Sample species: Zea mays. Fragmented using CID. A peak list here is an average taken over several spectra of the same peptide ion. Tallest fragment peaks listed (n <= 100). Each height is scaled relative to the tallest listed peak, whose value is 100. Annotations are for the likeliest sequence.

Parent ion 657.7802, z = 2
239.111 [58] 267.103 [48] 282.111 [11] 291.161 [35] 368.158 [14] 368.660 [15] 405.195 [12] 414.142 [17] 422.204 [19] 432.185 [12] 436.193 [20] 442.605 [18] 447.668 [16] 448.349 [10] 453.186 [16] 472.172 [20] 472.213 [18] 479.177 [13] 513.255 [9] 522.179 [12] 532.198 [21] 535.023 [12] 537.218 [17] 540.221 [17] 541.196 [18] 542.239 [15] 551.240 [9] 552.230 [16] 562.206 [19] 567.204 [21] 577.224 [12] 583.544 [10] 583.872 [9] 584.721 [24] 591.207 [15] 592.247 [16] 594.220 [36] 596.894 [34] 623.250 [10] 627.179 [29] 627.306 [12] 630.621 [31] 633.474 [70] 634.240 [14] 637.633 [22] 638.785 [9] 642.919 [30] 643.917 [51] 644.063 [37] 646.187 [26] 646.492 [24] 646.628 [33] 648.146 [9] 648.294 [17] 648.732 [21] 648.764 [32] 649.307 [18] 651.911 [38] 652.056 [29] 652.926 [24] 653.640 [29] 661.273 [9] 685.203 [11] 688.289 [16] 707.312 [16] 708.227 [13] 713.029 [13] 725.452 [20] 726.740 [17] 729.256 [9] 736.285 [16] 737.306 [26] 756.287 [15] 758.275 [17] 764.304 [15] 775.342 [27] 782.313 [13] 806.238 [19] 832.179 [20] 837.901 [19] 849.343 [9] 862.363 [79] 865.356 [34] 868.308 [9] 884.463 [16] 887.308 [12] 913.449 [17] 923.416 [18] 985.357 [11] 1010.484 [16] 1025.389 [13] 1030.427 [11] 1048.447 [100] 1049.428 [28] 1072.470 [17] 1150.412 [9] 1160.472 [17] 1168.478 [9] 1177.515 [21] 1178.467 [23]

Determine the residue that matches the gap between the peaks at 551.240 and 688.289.
That is a gap of 137.049, so it matches histidine (H) (residue mass 137.059).

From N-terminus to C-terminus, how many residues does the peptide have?
11 residues long.

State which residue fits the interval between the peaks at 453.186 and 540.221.
Difference 87.035, in line with serine (S) (residue mass 87.032).

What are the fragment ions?
239.111 [a2], 267.103 [b2], 291.161 [y3], 405.195 [y4-NH3], 422.204 [y4], 453.186 [b3], 532.198 [b9-H2O++], 540.221 [b4], 541.196 [b9++], 551.240 [y5], 584.721 [b10++], 648.764 [parent-H2O++], 688.289 [y6], 764.304 [b6], 775.342 [y7], 862.363 [y8], 1030.427 [y9-H2O], 1048.447 [y9], 1150.412 [b10-H2O], 1160.472 [y10-NH3], 1168.478 [b10], 1177.515 [y10]

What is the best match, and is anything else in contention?
1) HEWSSHEMGSK (prob. 0.99)